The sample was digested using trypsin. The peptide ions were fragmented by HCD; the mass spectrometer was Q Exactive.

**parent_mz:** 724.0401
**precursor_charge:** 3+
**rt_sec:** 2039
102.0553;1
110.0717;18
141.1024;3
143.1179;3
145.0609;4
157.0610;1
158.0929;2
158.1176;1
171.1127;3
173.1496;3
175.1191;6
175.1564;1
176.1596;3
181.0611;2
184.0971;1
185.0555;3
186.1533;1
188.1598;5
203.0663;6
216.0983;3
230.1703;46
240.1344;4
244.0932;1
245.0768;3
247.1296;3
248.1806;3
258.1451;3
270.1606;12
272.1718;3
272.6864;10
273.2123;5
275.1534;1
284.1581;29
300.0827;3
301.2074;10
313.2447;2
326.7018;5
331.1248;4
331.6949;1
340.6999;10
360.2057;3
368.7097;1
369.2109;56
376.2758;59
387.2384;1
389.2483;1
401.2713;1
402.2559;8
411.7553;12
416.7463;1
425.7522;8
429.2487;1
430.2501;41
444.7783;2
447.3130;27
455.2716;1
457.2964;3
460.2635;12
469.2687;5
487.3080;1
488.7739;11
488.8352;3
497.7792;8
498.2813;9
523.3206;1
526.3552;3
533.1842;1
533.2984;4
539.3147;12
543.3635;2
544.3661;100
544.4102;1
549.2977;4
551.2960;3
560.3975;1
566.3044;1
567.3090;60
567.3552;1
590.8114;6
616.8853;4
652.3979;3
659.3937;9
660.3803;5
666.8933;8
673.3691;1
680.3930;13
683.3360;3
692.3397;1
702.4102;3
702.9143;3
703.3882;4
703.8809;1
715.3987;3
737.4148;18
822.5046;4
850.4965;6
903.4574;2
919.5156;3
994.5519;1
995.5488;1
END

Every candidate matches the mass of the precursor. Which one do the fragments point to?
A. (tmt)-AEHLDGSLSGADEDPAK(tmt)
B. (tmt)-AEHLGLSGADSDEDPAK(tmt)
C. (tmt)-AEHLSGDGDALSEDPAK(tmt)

B; (tmt)-AEHLGLSGADSDEDPAK(tmt). Matched fragment ions of the b and y series: 12 for A, 21 for B and 11 for C.

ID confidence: almost certain, 99%
Fragment matches: y1 at 376.28; y2 at 447.31; y3 at 544.37; y3 2+ at 272.69; y4 at 659.39; y6 at 903.46; b1 at 301.21; b2 at 430.25; b3 at 567.31; b3 2+ at 284.16; b4 at 680.39; b4 2+ at 340.70; b5 at 737.41; b5 2+ at 369.21; b6 at 850.50; b6 2+ at 425.75; b7 2+ at 469.27; b8 at 994.55; b8 2+ at 497.78; b9 2+ at 533.30; b10 2+ at 590.81; y3-H2O at 526.36; b3-H2O at 549.30; b3-H2O 2+ at 275.15; b4-H2O 2+ at 331.69; b5-H2O 2+ at 360.21; b6-H2O 2+ at 416.75; b7-H2O at 919.52; b7-H2O 2+ at 460.26; b8-H2O 2+ at 488.77; a1 at 273.21; a2 at 402.26; a3 at 539.31; a4 at 652.40; a6 at 822.50; int LG-CO at 143.12; int SG at 145.06; int LG at 171.11; int DS-H2O at 185.06; int DS at 203.07; int SGA at 216.10; int GLS-H2O at 240.13; int GAD at 244.09; int DE at 245.08; int GLS at 258.15; int SGAD at 331.12; imm E at 102.06; imm H at 110.07; tag ion at 230.17; b8 2+ 13C at 498.28; b8 13C at 995.55